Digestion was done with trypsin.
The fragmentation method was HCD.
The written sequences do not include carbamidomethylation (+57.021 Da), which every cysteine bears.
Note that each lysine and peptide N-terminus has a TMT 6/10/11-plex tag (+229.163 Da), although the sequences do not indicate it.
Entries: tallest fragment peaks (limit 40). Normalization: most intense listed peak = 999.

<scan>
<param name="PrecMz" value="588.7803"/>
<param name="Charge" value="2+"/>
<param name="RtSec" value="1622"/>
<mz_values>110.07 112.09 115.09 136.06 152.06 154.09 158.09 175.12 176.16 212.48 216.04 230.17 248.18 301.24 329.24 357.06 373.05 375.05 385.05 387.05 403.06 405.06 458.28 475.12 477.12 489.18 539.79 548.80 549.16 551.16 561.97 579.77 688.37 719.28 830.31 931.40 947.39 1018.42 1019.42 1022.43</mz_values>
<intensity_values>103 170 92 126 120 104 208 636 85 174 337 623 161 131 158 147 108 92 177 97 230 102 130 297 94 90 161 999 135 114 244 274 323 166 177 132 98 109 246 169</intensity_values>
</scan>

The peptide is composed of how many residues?
7 amino acid residues.

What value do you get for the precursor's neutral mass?
Multiplying (m/z − 1.00728) by 2 gives a neutral mass of 1175.546 Da.

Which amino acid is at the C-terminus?
That is arginine (R).

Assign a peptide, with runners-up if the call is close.
VETEY(+79.97)AR
Probability correct: 99%
Other contenders: none

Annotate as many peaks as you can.
175.12  y1+
489.18  y3+
719.28  y5+
329.24  b1+
458.28  b2+
688.37  b4+
931.40  b5+
158.09  y1-NH3+
830.31  y6-H2O+
301.24  a1+
539.79  p-H3PO4++
579.77  p-H2O++
112.09  imm R-NH3
216.04  imm Y(ph)
230.17  whole tag

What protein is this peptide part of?
Transcriptional enhancer factor TEF-3 (TEAD4, Q15561), residues 345 to 351; it is shared, with other genes numbering 2.